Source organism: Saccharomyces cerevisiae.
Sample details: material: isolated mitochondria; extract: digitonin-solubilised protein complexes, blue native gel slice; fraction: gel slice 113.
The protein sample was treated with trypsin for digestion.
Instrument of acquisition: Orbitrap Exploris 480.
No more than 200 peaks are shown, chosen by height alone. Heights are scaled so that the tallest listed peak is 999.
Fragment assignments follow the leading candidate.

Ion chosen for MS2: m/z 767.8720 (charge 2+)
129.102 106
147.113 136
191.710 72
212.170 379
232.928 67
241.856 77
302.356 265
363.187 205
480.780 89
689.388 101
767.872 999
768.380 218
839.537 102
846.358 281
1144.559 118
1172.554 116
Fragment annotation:
y1: 147.113
y3: 363.187
y6: 689.388
b8: 846.358
b11: 1172.554
y1-H2O: 129.102
a11: 1144.559
precursor 2+: 767.872
precursor 2+ isotope: 768.380
Rank 1: SGSDREVDINVSEK (confidence 60%)
Measured neutral mass: 1533.729 Da